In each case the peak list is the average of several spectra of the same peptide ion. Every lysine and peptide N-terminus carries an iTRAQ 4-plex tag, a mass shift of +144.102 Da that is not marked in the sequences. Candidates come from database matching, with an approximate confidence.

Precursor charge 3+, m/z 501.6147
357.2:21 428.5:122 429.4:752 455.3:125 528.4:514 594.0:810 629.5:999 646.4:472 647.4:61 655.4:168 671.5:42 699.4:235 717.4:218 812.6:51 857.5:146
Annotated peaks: 646.4 (y6), 717.4 (y7), 857.5 (b7), 594.0 (b10^2), 629.5 (b11^2), 699.4 (y7-H2O), 812.6 (y8-H2O), 655.4 (b5-H2O), 528.4 (b9-H2O^2), 429.4 (a3 or b7^2), 647.4 (y6+i)
Sequence: ALQESLASELAAR [tentative]

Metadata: The sample originates from Arabidopsis thaliana. The method of fragmentation was CID. Fragment masses are of low resolution, good to about 0.5 m/z.